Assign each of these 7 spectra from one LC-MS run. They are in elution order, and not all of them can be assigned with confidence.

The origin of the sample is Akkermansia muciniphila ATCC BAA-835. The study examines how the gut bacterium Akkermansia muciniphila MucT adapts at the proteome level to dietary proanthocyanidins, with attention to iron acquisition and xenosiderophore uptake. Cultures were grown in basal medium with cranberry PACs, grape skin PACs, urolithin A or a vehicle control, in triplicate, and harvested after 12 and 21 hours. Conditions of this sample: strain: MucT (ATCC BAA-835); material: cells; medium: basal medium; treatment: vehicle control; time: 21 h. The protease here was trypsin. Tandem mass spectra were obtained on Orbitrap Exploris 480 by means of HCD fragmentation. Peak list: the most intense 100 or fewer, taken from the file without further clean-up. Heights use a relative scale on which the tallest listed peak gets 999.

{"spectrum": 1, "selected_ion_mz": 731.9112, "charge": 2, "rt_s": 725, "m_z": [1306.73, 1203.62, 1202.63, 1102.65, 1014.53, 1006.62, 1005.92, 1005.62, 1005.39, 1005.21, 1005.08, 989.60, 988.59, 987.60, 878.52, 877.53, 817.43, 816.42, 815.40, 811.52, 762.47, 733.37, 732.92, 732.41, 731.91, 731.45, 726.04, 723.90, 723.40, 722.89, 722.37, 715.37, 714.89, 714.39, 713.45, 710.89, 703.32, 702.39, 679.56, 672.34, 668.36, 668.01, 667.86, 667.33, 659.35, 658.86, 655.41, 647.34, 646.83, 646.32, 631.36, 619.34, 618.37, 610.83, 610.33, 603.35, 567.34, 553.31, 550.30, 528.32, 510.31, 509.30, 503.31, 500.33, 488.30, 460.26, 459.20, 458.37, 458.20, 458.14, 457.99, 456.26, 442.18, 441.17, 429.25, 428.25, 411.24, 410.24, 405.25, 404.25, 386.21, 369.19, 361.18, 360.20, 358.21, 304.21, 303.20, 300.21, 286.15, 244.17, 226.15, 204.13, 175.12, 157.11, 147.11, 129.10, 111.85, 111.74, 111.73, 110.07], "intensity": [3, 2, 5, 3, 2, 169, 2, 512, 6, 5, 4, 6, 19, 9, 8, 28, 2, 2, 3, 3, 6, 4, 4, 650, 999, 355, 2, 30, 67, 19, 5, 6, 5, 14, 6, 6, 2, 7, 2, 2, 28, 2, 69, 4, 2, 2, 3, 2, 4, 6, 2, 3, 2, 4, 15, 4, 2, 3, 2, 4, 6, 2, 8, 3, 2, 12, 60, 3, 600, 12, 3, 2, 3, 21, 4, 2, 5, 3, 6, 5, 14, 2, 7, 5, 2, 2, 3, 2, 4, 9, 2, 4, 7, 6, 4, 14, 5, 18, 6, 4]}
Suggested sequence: REGDPPRLIANPK
P(correct): 60%
Peaks accounted for: 147.11 y1 +K, 244.17 y2 +P, 358.21 y3 +N, 429.25 y4 +A, 1005.62 y9, 503.31 y9^2+, 286.15 b2 +RE, 458.20 b4 +GD, 553.31 b10^2+, 610.33 b11^2+ +N, 658.86 b12^2+ +P, 129.10 y1-H2O, 226.15 y2-H2O, 988.59 y9-NH3, 441.17 b4-NH3, 1202.63 b11-NH3, 723.40 precursor-NH3^2+, 731.91 precursor^2+, 442.18 b4-NH3 isotope, 459.20 b4 isotope, 610.83 b11^2+ isotope, 659.35 b12^2+ isotope, 723.90 precursor-NH3^2+ isotope, 732.41 precursor^2+ isotope, 989.60 y9-NH3 isotope, 1006.62 y9 isotope

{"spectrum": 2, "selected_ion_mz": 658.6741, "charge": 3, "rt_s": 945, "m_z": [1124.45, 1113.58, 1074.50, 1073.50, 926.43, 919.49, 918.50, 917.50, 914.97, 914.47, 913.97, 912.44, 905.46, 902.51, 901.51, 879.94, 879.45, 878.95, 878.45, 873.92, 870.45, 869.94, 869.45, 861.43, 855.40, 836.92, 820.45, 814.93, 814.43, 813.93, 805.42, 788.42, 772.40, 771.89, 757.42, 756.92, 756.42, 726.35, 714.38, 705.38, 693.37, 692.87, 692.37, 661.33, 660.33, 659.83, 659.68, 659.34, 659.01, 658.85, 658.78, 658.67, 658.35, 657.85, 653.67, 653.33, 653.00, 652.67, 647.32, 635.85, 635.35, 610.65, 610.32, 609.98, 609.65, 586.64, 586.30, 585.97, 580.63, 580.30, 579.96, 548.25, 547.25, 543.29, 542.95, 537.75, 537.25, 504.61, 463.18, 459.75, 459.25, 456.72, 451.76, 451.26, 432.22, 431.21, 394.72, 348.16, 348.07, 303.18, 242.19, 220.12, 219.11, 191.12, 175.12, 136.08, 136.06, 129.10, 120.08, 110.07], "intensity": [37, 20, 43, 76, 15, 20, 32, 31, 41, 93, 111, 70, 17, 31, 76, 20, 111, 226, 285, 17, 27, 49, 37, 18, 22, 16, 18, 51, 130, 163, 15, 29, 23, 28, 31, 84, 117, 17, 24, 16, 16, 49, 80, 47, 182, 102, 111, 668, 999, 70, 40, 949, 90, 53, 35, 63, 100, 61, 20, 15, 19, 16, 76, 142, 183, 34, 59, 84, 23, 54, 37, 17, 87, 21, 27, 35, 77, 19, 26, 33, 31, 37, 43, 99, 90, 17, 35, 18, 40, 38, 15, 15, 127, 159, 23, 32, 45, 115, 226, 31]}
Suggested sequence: FAEDKNRPDLKLDEAGR
P(correct): 99%
Peaks accounted for: 175.12 y1 +R, 303.18 y3 +AG, 432.22 y4 +E, 547.25 y5 +D, 788.42 y7 +KL, 394.72 y7^2+, 901.51 y8 +L, 451.26 y8^2+, 1113.58 y10 +PD, 635.35 y11^2+ +R, 692.37 y12^2+ +N, 756.42 y13^2+ +K, 813.93 y14^2+ +D, 542.95 y14^3+, 878.45 y15^2+ +E, 585.97 y15^3+, 913.97 y16^2+ +A, 609.65 y16^3+, 219.11 b2 +FA, 348.16 b3 +E, 463.18 b4 +D, 431.21 b7^2+ +KNR, 1073.50 b9 +PD, 537.25 b9^2+, 714.38 b12^2+ +LKL, 771.89 b13^2+ +D, 805.42 y14-NH3^2+, 869.45 y15-H2O^2+, 869.94 y15-NH3^2+, 905.46 y16-NH3^2+, 705.38 b12-H2O^2+, 191.12 a2, 652.67 precursor-H2O^3+, 653.00 precursor-NH3^3+, 658.67 precursor^3+, 242.19 int. LK, 120.08 imm F, 220.12 b2 isotope, 451.76 y8^2+ isotope, 537.75 b9^2+ isotope, 543.29 y14^3+ isotope, 548.25 y5 isotope, 586.30 y15^3+ isotope, 586.64 y15^3+ 2nd isotope, 609.98 y16^3+ isotope, 610.32 y16^3+ 2nd isotope, 610.65 y16^3+ 3rd isotope, 635.85 y11^2+ isotope, 653.33 precursor-NH3^3+ isotope, 653.67 precursor-NH3^3+ 2nd isotope, 659.01 precursor^3+ isotope, 659.34 precursor^3+ 2nd isotope, 659.68 precursor^3+ 3rd isotope, 692.87 y12^2+ isotope, 693.37 y12^2+ 2nd isotope, 756.92 y13^2+ isotope, 757.42 y13^2+ 2nd isotope, 772.40 b13^2+ isotope, 814.43 y14^2+ isotope, 814.93 y14^2+ 2nd isotope, 870.45 y15-NH3^2+ isotope, 878.95 y15^2+ isotope, 879.45 y15^2+ 2nd isotope, 902.51 y8 isotope, 914.47 y16^2+ isotope, 914.97 y16^2+ 2nd isotope, 1074.50 b9 isotope

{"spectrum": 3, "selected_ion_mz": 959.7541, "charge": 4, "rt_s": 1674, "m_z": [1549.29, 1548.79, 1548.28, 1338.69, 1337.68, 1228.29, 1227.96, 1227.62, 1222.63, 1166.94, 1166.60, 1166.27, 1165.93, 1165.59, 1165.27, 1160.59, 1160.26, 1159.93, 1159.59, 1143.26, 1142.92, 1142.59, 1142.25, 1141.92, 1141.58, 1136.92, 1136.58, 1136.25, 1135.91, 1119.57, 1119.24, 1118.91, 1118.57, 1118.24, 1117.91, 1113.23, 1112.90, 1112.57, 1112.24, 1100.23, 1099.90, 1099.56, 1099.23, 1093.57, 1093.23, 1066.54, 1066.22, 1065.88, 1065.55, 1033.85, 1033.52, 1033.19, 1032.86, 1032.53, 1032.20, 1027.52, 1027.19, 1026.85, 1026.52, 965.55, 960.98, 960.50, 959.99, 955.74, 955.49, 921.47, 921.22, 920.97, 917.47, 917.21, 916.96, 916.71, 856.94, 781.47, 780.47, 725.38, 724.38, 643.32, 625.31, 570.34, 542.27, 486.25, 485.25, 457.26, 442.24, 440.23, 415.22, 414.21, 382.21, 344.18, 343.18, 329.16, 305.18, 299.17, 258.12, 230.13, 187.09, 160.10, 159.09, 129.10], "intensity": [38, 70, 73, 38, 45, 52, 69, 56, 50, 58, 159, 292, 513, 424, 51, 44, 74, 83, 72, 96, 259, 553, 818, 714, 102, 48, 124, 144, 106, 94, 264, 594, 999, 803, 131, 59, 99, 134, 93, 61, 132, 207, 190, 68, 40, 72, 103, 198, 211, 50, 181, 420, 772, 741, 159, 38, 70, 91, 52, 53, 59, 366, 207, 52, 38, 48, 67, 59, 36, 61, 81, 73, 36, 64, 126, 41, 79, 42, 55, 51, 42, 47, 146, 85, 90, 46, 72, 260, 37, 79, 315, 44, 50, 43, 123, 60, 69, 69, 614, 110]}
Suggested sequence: GVWAAGTVPVEIRKNNTMTVQFVDEQGQPIKHSAK
P(correct): 90%
Peaks accounted for: 305.18 y3 +SAK, 442.24 y4 +H, 570.34 y5 +K, 780.47 y7 +PI, 965.55 y9 +GQ, 1337.68 y12 +DEQ, 1032.20 y27^3+, 1117.91 y30^3+ +GTV, 1141.58 y31^3+ +A, 1165.27 y32^3+ +A, 343.18 b3 +GVW, 414.21 b4 +A, 485.25 b5 +A, 542.27 b6 +G, 643.32 b7 +T, 625.31 b7-H2O, 724.38 b8-H2O, 129.10 a2, 457.26 a5, 955.49 precursor-NH3^4+, 159.09 imm W, 160.10 imm W isotope, 344.18 b3 isotope, 415.22 b4 isotope, 486.25 b5 isotope, 725.38 b8-H2O isotope, 781.47 y7 isotope, 955.74 precursor-NH3^4+ isotope, 1338.69 y12 isotope

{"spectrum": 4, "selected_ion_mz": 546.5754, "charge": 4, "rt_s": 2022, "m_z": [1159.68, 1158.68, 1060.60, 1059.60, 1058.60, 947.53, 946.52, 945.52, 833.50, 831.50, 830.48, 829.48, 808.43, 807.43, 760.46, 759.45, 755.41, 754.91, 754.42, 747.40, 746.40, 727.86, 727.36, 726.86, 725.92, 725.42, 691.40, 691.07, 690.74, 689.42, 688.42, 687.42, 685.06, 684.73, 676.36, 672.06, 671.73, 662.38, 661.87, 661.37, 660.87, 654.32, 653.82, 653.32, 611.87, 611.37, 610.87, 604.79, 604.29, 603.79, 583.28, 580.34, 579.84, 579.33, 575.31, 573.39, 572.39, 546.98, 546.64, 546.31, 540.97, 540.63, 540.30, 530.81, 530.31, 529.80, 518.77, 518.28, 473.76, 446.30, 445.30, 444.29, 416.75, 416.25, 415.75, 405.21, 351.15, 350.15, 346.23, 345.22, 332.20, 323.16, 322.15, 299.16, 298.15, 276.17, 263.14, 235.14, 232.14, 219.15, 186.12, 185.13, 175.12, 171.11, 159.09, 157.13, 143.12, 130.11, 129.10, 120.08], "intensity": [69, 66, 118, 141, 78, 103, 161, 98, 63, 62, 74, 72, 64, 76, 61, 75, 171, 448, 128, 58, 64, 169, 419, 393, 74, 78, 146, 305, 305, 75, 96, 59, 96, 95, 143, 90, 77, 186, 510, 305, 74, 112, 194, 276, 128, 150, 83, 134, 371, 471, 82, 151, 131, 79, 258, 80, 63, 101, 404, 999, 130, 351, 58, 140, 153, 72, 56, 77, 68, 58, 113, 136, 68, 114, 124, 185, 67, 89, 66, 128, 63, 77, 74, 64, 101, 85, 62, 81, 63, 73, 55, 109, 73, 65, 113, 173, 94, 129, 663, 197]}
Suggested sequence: LGGIGKVIAKKLEEATGIETR
P(correct): 99%
Peaks accounted for: 175.12 y1 +R, 276.17 y2 +T, 405.21 y3 +E, 518.28 y4 +I, 575.31 y5 +G, 676.36 y6 +T, 829.48 y15^2+, 671.73 y19^3+, 690.74 y20^3+ +G, 171.11 b2 +LG, 833.50 b17^2+, 143.12 a2, 672.06 y19^3+ isotope, 691.07 y20^3+ isotope, 691.40 y20^3+ 2nd isotope

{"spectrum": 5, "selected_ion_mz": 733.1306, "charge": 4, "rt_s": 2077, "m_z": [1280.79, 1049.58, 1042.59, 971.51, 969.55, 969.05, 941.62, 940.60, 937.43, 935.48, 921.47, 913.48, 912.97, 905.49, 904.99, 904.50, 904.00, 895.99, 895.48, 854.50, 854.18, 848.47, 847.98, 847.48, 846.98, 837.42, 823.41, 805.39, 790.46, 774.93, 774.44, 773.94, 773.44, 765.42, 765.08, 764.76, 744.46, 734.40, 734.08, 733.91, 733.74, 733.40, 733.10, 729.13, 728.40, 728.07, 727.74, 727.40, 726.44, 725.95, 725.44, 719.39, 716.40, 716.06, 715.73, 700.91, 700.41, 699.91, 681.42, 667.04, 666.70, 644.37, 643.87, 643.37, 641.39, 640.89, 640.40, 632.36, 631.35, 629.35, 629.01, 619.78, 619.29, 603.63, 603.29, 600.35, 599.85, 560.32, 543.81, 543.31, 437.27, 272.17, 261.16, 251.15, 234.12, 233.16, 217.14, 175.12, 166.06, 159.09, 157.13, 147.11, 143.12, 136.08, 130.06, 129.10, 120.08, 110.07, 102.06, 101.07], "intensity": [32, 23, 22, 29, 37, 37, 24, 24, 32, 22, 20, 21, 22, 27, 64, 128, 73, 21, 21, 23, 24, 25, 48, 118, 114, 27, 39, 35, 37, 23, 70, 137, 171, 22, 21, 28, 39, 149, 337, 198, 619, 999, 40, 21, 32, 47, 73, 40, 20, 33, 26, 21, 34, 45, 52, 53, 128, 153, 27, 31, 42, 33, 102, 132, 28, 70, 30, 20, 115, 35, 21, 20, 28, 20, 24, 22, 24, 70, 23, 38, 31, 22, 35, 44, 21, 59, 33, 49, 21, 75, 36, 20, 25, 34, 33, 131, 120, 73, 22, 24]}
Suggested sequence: IHDKEEANWNFFLSLPDVDRTKVR
P(correct): 90%
Peaks accounted for: 175.12 y1 +R, 437.27 y7^2+, 543.31 y9^2+ +PD, 599.85 y10^2+ +L, 643.37 y11^2+ +S, 699.91 y12^2+ +L, 773.44 y13^2+ +F, 846.98 y14^2+ +F, 904.00 y15^2+ +N, 251.15 b2 +IH, 937.43 b8, 619.29 b10^2+ +WN, 895.48 y15-NH3^2+, 805.39 b7-H2O, 102.06 imm E, 110.07 imm H, 120.08 imm F, 159.09 imm W, 543.81 y9^2+ isotope, 600.35 y10^2+ isotope, 643.87 y11^2+ isotope, 644.37 y11^2+ 2nd isotope, 700.41 y12^2+ isotope, 700.91 y12^2+ 2nd isotope, 773.94 y13^2+ isotope, 774.44 y13^2+ 2nd isotope, 847.48 y14^2+ isotope, 847.98 y14^2+ 2nd isotope, 904.50 y15^2+ isotope

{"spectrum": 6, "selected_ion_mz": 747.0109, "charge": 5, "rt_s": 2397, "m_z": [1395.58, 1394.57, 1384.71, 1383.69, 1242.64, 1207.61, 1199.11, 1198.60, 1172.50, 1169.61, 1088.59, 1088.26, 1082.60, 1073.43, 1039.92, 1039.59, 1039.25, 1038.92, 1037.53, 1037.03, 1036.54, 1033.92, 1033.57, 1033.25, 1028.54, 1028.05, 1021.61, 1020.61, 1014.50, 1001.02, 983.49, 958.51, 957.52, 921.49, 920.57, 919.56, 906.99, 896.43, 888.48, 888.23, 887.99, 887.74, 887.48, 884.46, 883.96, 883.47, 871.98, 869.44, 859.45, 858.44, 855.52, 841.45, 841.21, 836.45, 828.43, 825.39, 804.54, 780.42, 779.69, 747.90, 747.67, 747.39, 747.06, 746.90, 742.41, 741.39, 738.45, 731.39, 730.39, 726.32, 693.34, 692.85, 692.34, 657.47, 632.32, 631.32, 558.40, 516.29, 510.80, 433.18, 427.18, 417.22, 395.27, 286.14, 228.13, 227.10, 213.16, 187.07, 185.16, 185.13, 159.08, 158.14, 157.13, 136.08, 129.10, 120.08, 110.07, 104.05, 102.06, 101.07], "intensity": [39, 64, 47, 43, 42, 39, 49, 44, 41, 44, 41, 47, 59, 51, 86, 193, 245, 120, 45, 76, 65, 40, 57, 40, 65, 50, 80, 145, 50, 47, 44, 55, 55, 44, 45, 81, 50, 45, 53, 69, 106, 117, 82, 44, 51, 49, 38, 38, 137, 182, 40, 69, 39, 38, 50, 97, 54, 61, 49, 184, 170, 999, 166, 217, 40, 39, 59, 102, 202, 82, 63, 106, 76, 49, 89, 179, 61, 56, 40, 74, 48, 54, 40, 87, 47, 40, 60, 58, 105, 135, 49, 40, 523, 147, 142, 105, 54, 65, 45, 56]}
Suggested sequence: AIGEVM[+15.9949]PNLKGSLNGASFRVPTPTGSLTDFVAVLKK
P(correct): 90%
Peaks accounted for: 558.40 y5, 657.47 y6 +V, 804.54 y7 +F, 919.56 y8 +D, 1020.61 y9 +T, 510.80 y9^2+, 1038.92 y30^3+, 185.13 b2 +AI, 129.10 y1-H2O, 157.13 a2, 286.14 int. GEV, 433.18 int. GEVM[+15.9949], 102.06 imm E, 104.05 imm M, 120.08 imm F, 158.14 a2 isotope, 920.57 y8 isotope, 1021.61 y9 isotope, 1039.25 y30^3+ isotope, 1039.59 y30^3+ 2nd isotope, 1039.92 y30^3+ 3rd isotope
Likely also present: LVSIISELPEAEVQVDVNQR/3 at m/z 746.74, with 213.16 b2, 417.22 y3, 516.29 y4, 631.32 y5, 730.39 y6, 855.52 b8, 858.44 y7, 957.52 y8, 1383.69 y12

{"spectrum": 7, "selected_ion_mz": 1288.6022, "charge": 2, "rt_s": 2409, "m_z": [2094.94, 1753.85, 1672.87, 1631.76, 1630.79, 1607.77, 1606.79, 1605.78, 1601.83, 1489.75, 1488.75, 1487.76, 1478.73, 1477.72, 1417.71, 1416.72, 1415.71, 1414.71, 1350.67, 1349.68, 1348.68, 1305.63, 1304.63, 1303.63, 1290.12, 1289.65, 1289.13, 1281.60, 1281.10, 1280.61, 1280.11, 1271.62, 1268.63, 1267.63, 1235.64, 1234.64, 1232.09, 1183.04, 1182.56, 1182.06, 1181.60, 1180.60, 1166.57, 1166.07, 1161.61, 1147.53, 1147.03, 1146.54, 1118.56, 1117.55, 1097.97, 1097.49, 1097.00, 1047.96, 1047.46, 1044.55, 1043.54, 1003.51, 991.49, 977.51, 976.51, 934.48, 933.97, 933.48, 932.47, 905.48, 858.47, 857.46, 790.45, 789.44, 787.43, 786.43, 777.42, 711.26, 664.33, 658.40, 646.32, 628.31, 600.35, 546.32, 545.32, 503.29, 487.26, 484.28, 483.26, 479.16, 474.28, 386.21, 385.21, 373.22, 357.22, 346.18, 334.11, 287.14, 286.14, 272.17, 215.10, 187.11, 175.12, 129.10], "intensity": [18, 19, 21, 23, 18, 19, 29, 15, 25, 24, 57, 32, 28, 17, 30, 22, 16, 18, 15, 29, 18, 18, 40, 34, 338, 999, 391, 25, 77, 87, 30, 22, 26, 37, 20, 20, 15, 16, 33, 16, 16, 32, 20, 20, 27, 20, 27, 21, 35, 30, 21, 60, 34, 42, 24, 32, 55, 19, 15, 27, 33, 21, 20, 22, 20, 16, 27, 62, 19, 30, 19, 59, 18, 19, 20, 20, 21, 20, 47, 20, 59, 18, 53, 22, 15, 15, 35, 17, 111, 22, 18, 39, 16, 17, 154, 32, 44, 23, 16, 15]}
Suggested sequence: MDSYVDLFQENGGSMIMIAKGNR
P(correct): 90%
Peaks accounted for: 175.12 y1 +R, 346.18 y3 +GN, 474.28 y4 +K, 545.32 y5 +A, 658.40 y6 +I, 789.44 y7 +M, 1234.64 y12, 1348.68 y13 +N, 1477.72 y14 +E, 1605.78 y15 +Q, 933.48 y17^2+ +LF, 334.11 b3 +MDS, 711.26 b6 +YVD, 479.16 b4-H2O, 1280.11 precursor-NH3^2+, 546.32 y5 isotope, 790.45 y7 isotope, 933.97 y17^2+ isotope, 934.48 y17^2+ 2nd isotope, 1235.64 y12 isotope, 1280.61 precursor-NH3^2+ isotope, 1281.10 precursor-NH3^2+ 2nd isotope, 1281.60 precursor-NH3^2+ 3rd isotope, 1349.68 y13 isotope, 1350.67 y13 2nd isotope, 1478.73 y14 isotope
Likely also present: AAVTASYLQAIALWNAGKEDEGVAK/2 at m/z 1288.68, with 503.29 y5, 664.33 b7, 777.42 b8, 905.48 b9, 932.47 y9, 976.51 b10, 1003.51 y10, 1117.55 y11, 1303.63 y12, 1416.72 y13, 1487.76 y14